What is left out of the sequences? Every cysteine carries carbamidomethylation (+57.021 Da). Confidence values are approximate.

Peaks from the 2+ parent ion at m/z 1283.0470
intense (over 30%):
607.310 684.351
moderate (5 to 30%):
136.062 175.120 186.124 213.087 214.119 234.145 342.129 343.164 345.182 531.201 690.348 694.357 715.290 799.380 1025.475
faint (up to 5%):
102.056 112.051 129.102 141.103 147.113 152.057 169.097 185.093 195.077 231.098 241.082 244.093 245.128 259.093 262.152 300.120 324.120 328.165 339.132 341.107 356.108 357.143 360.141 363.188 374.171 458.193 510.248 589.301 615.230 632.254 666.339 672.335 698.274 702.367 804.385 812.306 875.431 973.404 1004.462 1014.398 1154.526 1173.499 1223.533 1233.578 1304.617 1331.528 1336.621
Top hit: (ac)-STENGTTDTTLAGTAEANT(ph)PFESK 0.99
Monoisotopic mass: 2564.0803 Da
Intensity explained: 30%
Cleavages seen: 9 of 23
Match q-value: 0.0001
Protein match: Histone H2A.Z-specific chaperone chz-1 (chz-1, Q9P534)
Location: 2-25
Protein's organism: Neurospora crassa
Residues the ladder does not order: S1-T2, N4-G5, T7-E16, A17-T19, P20-F21
Fragment ions: 102.056 a1; 129.102 y1-18; 147.113 y1; 213.087 b2-18; 231.098 b2; 234.145 y2; 342.129 b3-18; 360.141 b3; 363.188 y3; 374.171 PFE internal; 531.201 b5; 589.301 y5-18; 607.310 y5; 615.230 b6-17; 632.254 b6; 690.348 y6-98; 715.290 b7-18; 804.385 y7-98; 875.431 y8-98; 973.404 y8; 1004.462 y9-98; 1233.578 y12-98; 1304.617 y13-98

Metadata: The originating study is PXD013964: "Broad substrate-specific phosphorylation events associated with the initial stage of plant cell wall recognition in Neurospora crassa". The sample analysed here came from Neurospora crassa. The peptides come from proteins digested with trypsin. The mass spectrometer used for acquisition was Q Exactive.